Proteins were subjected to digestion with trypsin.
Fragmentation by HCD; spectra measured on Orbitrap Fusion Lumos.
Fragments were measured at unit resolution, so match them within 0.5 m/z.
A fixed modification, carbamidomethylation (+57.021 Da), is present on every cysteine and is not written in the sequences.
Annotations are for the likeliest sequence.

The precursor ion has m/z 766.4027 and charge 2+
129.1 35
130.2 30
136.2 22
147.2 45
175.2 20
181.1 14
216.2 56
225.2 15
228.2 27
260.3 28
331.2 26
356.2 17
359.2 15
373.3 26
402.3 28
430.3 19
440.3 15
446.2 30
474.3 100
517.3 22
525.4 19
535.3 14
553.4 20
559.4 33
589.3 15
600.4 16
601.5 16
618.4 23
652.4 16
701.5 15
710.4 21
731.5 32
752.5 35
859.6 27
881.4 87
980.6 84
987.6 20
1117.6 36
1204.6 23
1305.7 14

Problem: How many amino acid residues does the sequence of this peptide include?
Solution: Residues: 14.

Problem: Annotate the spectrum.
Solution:
  216.2 b2
  147.2 y1
  129.1 y1-H2O
  731.5 y7
  446.2 b4
  402.3 y4
  260.3 y2
  859.6 y8
  331.2 b3 or y3
  618.4 y6
  517.3 y5
  987.6 y9
  430.3 y8 2+
  601.5 y11 2+ or b11 2+
  600.4 y6-H2O

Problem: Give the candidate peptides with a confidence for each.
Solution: SQDDVQKLTDAAIK, 99%